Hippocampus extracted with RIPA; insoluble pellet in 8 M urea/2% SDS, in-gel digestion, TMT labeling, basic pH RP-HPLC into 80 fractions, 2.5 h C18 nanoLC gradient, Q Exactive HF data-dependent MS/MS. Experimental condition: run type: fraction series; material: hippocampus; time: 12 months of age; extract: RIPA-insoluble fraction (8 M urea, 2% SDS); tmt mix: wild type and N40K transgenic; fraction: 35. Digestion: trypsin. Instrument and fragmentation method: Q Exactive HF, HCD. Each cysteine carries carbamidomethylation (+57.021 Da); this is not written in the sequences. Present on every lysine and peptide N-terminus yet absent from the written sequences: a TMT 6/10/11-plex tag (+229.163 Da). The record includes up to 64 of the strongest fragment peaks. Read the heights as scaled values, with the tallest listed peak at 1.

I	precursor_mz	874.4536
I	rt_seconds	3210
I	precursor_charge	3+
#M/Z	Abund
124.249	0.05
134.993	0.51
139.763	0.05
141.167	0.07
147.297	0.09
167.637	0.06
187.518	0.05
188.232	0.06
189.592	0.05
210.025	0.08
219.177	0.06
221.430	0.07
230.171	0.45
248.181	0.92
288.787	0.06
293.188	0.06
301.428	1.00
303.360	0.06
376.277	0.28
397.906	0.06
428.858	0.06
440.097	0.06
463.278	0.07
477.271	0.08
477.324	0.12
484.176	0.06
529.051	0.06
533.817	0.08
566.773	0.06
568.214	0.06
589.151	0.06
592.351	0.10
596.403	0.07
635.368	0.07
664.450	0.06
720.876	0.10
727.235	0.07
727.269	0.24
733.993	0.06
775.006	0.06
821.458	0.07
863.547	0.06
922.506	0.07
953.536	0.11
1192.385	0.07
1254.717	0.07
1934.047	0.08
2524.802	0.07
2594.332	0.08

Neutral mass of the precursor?
2620.339 Da, which is the difference m/z − 1.00728 multiplied by 3.

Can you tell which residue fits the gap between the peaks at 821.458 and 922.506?
The gap is 101.048, which matches threonine (T), residue mass 101.048.

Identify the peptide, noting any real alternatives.
ARQPAAELMQDVCTTQDTK (confidence 0.99)

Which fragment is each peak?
[(376.277, "y1"), (477.324, "y2"), (592.351, "y3"), (821.458, "y5"), (922.506, "y6"), (293.188, "b3^2"), (953.536, "b7"), (477.271, "b7^2"), (533.817, "b8^2"), (720.876, "b11^2"), (230.171, "intact tag")]

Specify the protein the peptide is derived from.
Tripartite motif-containing protein 26 (Trim26, Q99PN3), residues 246 to 264.

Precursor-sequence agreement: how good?
From the calculated m/z, 874.4524, an error of +1.3 ppm follows.

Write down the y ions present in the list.
y1, y2, y3, y5 and y6.